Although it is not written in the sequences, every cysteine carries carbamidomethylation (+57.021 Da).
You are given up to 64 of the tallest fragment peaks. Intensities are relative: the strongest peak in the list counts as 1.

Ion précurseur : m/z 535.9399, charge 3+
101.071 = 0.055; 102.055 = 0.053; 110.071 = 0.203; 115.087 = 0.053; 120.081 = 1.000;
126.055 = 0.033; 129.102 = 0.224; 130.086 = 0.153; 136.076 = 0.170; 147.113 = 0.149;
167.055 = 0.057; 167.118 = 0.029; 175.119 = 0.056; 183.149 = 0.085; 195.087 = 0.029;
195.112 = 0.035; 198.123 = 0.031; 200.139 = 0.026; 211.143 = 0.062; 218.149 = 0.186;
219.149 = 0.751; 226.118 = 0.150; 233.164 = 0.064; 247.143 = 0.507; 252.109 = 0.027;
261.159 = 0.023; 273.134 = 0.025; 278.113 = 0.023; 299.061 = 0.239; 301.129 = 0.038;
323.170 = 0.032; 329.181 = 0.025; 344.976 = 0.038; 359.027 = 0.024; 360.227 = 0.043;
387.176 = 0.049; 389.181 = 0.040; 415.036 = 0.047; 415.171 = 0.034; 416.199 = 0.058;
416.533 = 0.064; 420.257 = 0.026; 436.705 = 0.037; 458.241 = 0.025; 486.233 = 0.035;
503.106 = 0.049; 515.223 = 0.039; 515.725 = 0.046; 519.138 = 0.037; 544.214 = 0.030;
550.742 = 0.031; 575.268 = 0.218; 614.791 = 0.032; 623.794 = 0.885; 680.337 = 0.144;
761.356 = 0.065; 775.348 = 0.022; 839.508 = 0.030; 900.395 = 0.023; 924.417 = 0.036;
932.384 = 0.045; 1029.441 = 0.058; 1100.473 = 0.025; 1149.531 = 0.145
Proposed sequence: VFLPPQYHGGYEAK [0.99]
Mass error: -0.5 ppm | Bond coverage: 7 of 13 | Source protein: non-specific serine/threonine protein kinase (bma-unc-22, A0A0K0JSP5) | Residues: 5624-5637 | Organism: Brugia malayi | Observed mass: 1604.798 Da | Residues whose order the peaks leave open: V1-F2, P5-Q6, H8-E12
What each peak is:
101.071 = 0.055 (imm Q); 102.055 = 0.053 (imm E); 110.071 = 0.203 (imm H); 115.087 = 0.053 (?); 120.081 = 1.000 (imm F);
126.055 = 0.033 (?); 129.102 = 0.224 (y1-H2O); 130.086 = 0.153 (y1-NH3); 136.076 = 0.170 (imm Y); 147.113 = 0.149 (y1);
167.055 = 0.057 (?); 167.118 = 0.029 (internal PP-CO); 175.119 = 0.056 (?); 183.149 = 0.085 (internal LP-CO); 195.087 = 0.029 (internal HG);
195.112 = 0.035 (internal PP); 198.123 = 0.031 (internal PQ-CO); 200.139 = 0.026 (y2-H2O); 211.143 = 0.062 (internal LP); 218.149 = 0.186 (y2);
219.149 = 0.751 (a2); 226.118 = 0.150 (internal PQ); 233.164 = 0.064 (internal FL-CO); 247.143 = 0.507 (b2); 252.109 = 0.027 (internal HGG);
261.159 = 0.023 (internal FL); 273.134 = 0.025 (internal YH-CO); 278.113 = 0.023 (internal GGY); 299.061 = 0.239 (?); 301.129 = 0.038 (internal YH);
323.170 = 0.032 (internal PPQ); 329.181 = 0.025 (y3-H2O); 344.976 = 0.038 (?); 359.027 = 0.024 (?); 360.227 = 0.043 (b3);
387.176 = 0.049 (?); 389.181 = 0.040 (internal PQY); 415.036 = 0.047 (?); 415.171 = 0.034 (internal YHGG); 416.199 = 0.058 (y11^3+);
416.533 = 0.064 (y11^3+ isotope); 420.257 = 0.026 (?); 436.705 = 0.037 (?); 458.241 = 0.025 (?); 486.233 = 0.035 (internal PPQY);
503.106 = 0.049 (?); 515.223 = 0.039 (?); 515.725 = 0.046 (?); 519.138 = 0.037 (?); 544.214 = 0.030 (?);
550.742 = 0.031 (?); 575.268 = 0.218 (y10^2+); 614.791 = 0.032 (y11-H2O^2+); 623.794 = 0.885 (y11^2+); 680.337 = 0.144 (y12^2+);
761.356 = 0.065 (y7); 775.348 = 0.022 (?); 839.508 = 0.030 (?); 900.395 = 0.023 (?); 924.417 = 0.036 (y8);
932.384 = 0.045 (?); 1029.441 = 0.058 (?); 1100.473 = 0.025 (?); 1149.531 = 0.145 (y10)

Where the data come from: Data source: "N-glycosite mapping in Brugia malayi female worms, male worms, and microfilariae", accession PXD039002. This sample is of Brugia malayi origin. Conditions of this sample: material: whole worms; time: adult male; treatment: PNGase F deglycosylation in 18O water; extract: total tryptic peptides (no enrichment). Proteins were digested with trypsin. The instrument was Q Exactive.